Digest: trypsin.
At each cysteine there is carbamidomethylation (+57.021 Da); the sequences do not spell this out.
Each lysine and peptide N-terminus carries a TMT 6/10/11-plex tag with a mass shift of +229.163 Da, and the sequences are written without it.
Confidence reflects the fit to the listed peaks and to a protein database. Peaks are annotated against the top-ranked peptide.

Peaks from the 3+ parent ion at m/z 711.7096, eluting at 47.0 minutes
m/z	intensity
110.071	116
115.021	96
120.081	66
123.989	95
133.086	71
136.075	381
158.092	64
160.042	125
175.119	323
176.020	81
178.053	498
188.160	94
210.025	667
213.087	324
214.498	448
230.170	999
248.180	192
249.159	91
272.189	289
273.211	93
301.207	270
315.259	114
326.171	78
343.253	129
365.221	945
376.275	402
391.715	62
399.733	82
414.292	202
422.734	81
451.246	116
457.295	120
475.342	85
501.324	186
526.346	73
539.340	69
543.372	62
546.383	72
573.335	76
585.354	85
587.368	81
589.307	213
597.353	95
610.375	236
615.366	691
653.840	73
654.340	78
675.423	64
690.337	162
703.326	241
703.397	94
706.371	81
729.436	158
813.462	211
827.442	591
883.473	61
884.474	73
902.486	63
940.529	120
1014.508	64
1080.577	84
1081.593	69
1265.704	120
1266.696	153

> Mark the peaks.
136.075 immonium Y | 158.092 y1-NH3+ | 175.119 y1+ | 213.087 int. PD | 230.170 tag ion | 272.189 y4++ | 273.211 a1+ | 301.207 b1+ | 326.171 int. PDL | 365.221 y6++ | 414.292 b2+ | 422.734 y7++ | 451.246 y8++ | 501.324 b3+ | 526.346 y4-NH3+ | 543.372 y4+ | 587.368 a4+ | 597.353 b4-H2O+ | 615.366 b4+ | 653.840 y11++ | 654.340 y11++ 13C | 729.436 y6+ | 827.442 b6+ | 883.473 y8-H2O+ | 940.529 b7+

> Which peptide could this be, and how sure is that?
1) ALSNPDLYEGDGELRVR 99%

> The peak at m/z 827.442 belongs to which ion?
The identity of the m/z 827.442 peak is b6+: the first 6 residues (ALSNPD), charge 1+.

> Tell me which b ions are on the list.
b1, b2, b3, b4, b6 and b7.

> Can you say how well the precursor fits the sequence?
Referenced to the computed m/z of 711.7094, the error is +0.2 ppm.

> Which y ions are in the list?
y1, y4, y6, y7, y8 and y11.